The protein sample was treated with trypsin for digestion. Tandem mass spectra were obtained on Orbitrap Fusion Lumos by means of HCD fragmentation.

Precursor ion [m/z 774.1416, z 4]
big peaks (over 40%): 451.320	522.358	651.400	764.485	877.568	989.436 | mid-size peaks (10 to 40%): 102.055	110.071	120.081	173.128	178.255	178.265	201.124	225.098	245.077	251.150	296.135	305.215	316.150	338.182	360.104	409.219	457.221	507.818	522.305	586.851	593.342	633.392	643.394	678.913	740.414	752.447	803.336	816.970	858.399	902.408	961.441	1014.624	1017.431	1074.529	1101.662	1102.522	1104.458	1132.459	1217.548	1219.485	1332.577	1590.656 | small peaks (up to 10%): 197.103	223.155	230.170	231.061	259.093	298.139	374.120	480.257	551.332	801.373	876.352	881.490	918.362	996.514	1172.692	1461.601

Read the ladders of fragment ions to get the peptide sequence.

The precursor at m/z 774.1416 with charge 4+ has a neutral mass of 3092.537 Da.

y ions in order from the C-terminus, measured from water plus a proton (19.018):
y1 451.320: +432.302 = K(+304.21)
y2 522.358: +71.038 = A
y3 651.400: +129.042 = E
y4 764.485: +113.085 = L/I
y5 877.568: +113.083 = L/I
y6 1014.624: +137.056 = H
y7 1101.662: +87.038 = S
y8 1172.692: +71.030 = A
From the last y ion up to MH+: 1920.85 = a stretch of undetermined residues

The b ladder begins at 1.007 (a proton) and is read from the N-terminus:
b2 201.124: +200.117 = possibly L/I + S, or T + V
b3 316.150: +115.026 = D
b? 801.373: +485.223 = a stretch of undetermined residues
b? 858.399: +57.026 = G
b? 989.436: +131.037 = M
b? 1102.522: +113.086 = L/I
b? 1217.548: +115.026 = D
b? 1332.577: +115.029 = D
b? 1461.601: +129.024 = E
b? 1590.656: +129.055 = E

From b 1590.656, y 1172.692 and the neutral mass: 331.20 = a stretch of undetermined residues

Combined: <gap 200.117>D<gap 485.223>GMLDDEE<gap 331.20>ASHLLEAK[TMTpro]. These steps give only the mass of each gap. Leu and Ile weigh the same, so both are written L.

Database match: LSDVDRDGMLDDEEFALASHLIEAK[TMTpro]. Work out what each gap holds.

- LS: calculated 200.116, observed 200.117
- VDRD: calculated 485.223, observed 485.223
- FAL: calculated 331.190, observed 331.20
Its calculated mass is 3092.530 Da, and the precursor gives 3092.537.

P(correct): 99%
Fragment assignments:
- 102.055: immonium E
- 110.071: immonium H
- 120.081: immonium F
- 173.128: a2
- 197.103: SH-CO internal
- 201.124: b2
- 223.155: HL-CO internal
- 225.098: SH internal
- 231.061: DD internal
- 245.077: DE internal
- 251.150: HL internal
- 259.093: EE internal
- 296.135: ASH internal
- 298.139: b3-H2O
- 305.215: intact tag
- 316.150: b3
- 338.182: SHL internal
- 360.104: DDE internal
- 374.120: DEE internal
- 409.219: LASH internal
- 451.320: y1
- 507.818: y6++
- 522.358: y2
- 551.332: y7++
- 586.851: y8++
- 633.392: y3-H2O
- 643.394: y9++
- 651.400: y3
- 678.913: y10++
- 752.447: y11++
- 764.485: y4
- 801.373: b7
- 816.970: y12++
- 858.399: b8
- 877.568: y5
- 881.490: y13++
- 961.441: a9
- 989.436: b9
- 996.514: y15++
- 1014.624: y6
- 1074.529: a10
- 1101.662: y7
- 1102.522: b10
- 1172.692: y8
- 1217.548: b11
- 1332.577: b12
- 1461.601: b13
- 1590.656: b14